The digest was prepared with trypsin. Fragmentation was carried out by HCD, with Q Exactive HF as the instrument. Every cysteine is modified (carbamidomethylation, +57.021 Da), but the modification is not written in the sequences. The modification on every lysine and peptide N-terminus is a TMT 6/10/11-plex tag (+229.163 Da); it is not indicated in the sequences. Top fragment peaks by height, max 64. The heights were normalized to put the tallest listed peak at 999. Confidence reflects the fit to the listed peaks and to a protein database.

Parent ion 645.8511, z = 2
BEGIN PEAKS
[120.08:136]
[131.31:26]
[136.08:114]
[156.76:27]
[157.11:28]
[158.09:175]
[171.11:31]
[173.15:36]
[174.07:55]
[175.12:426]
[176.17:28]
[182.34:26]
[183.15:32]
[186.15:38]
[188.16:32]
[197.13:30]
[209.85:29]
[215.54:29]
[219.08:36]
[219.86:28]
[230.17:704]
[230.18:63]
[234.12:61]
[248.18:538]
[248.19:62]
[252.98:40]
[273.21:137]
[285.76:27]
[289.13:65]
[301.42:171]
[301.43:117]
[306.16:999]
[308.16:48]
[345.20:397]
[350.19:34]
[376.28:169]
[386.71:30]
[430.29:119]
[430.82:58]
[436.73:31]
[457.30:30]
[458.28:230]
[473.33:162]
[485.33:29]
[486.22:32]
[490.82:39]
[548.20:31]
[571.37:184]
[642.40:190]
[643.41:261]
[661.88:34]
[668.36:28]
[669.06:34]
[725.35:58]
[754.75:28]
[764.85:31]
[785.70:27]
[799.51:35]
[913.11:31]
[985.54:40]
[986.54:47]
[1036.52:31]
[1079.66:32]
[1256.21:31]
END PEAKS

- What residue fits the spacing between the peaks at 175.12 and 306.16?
  Gap 131.04: methionine (M), residue mass 131.04.

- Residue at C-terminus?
  R, that is, arginine.

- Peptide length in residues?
  9 residues in total.

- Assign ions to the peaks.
  157.11 y1-H2O, 158.09 y1-NH3, 171.11 internal AV, 175.12 y1, 230.17 intact tag, 289.13 y2-NH3, 306.16 y2, 345.20 b1, 430.29 a2, 458.28 b2, 571.37 b3, 642.40 b4, 985.54 b7, 986.54 b7 M+1

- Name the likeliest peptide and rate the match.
  DILAVEDMR
Chance of being right: 98%